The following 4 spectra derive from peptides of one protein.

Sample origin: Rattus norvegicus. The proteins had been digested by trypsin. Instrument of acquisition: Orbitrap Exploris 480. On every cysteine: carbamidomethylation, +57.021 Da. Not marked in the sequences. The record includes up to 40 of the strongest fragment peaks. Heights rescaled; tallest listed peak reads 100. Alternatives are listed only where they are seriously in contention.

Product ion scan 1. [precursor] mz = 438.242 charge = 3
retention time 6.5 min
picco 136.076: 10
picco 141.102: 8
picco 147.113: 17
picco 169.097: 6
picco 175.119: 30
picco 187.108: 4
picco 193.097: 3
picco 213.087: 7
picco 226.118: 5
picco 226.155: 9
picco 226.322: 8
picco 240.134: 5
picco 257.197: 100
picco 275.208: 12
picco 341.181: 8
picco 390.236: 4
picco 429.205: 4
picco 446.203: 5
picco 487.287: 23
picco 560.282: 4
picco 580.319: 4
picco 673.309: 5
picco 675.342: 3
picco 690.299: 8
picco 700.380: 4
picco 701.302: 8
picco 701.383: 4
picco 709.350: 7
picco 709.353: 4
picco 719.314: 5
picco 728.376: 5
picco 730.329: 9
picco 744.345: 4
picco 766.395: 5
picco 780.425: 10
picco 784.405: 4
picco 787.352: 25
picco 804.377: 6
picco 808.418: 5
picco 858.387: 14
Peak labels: y1 +K 147.113, y2 +K 275.208, y3 +D 390.236, y4 +P 487.287, y6 +DV 701.383, y2-H2O 257.197, y3-NH3++ 187.108, b6-H2O 709.353, b7-H2O 808.418
Top hit: EEKPKDVPDKK
Estimated confidence: 99%

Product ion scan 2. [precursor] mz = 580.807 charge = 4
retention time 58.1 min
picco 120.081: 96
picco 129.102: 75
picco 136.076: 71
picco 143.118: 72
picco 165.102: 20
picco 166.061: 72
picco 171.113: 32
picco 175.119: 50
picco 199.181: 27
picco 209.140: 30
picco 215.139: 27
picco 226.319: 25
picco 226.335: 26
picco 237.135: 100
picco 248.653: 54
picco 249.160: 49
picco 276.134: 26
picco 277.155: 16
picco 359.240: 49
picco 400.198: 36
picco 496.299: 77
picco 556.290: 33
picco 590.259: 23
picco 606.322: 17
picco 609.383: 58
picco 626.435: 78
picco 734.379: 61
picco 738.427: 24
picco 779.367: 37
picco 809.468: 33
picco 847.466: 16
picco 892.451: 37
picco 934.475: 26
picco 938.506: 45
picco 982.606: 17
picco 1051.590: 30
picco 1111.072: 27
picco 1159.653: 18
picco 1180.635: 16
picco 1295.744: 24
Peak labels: y1 +R 175.119, y3 +AL 359.240, y4 +H 496.299, y4++ 248.653, y5 +I 609.383, y6 +E 738.427, y7 +A 809.468, y8 +E 938.506, y9 +I 1051.590, y10 +E 1180.635, y18++ 1111.072, b2 +VH 237.135, b3 +Y 400.198, a2 209.140, int(YL-CO) 249.160, int(YL) 277.155, imm. Y 136.076
Top hit: VHYLEQQNKEIEAEIHALR
Estimated confidence: 99%

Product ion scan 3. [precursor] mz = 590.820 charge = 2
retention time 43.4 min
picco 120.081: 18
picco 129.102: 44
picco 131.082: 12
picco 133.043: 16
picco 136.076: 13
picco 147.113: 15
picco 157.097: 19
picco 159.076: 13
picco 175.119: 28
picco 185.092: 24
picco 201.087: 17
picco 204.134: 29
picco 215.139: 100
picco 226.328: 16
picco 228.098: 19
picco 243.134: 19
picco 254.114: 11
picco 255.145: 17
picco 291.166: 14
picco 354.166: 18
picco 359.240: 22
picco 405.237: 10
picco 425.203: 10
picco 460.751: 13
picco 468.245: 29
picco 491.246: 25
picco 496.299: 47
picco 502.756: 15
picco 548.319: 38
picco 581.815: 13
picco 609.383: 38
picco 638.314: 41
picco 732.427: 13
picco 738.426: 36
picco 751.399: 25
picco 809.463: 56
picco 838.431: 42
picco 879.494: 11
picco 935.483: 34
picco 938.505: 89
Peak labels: y1 +R 175.119, y3 +AL 359.240, y4 +H 496.299, y5 +I 609.383, y6 +E 738.426, y7 +A 809.463, y7++ 405.237, y8 +E 938.505, b2 +EI 243.134, y8-H2O++ 460.751, b3-H2O 354.166, b4-H2O 425.203, a2 215.139, prec-H2O++ 581.815, int(EA) 201.087
Top hit: EIEAEIHALR
Estimated confidence: 99%
Probable co-eluting peptide: ASSPSLFSAEGK [z=2] - y1 147.113, b2 159.076, y2 204.134, y5 491.246, y6 638.314, y7 751.399, y8 838.431, y9 935.483

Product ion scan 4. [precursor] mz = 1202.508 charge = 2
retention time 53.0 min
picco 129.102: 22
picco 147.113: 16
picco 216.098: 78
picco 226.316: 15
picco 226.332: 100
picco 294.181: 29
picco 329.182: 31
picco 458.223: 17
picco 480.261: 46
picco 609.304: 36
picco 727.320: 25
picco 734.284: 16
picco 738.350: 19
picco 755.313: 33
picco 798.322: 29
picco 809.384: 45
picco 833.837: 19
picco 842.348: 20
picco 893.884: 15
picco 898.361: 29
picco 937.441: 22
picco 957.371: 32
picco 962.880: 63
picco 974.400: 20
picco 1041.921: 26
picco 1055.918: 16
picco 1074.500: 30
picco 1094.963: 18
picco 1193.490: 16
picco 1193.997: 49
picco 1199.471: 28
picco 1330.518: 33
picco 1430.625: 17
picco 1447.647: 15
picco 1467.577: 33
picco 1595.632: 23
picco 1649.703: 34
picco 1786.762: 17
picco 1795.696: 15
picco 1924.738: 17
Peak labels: y1 +K 147.113, y2 +F 294.181, y3 +W 480.261, y4 +E 609.304, y5 +E 738.350, y6 +A 809.384, y7 +Q 937.441, y8 +H 1074.500, y11 +QNM 1447.647, y13 +SD 1649.703, y14 +H 1786.762, y14++ 893.884, y17++ +LEC 1094.963, b2 +SQ 216.098, b3 +L 329.182, b4 +E 458.223, b6 +CH 755.313, b7 +S 842.348, b8 +D 957.371, b10 +QN 1199.471, b11 +M 1330.518, b12 +H 1467.577, b12++ 734.284, b13 +Q 1595.632, b13++ 798.322, b14++ +A 833.837, b15++ +E 898.361, b16++ +E 962.880, b17++ +W 1055.918, y1-H2O 129.102, y11-NH3 1430.625, a6 727.320, prec-NH3++ 1193.997
Top hit: SQLECHSDQNMHQAEEWFK
Estimated confidence: 99%

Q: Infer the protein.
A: Neurofilament medium polypeptide (Nefm, P12839).

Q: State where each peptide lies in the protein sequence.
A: VHYLEQQNKEIEAEIHALR (118-136), EIEAEIHALR (127-136), SQLECHSDQNMHQAEEWFK (274-292), EEKPKDVPDKK (653-663).

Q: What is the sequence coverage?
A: The covered part amounts to 49 of 846 residues (6%).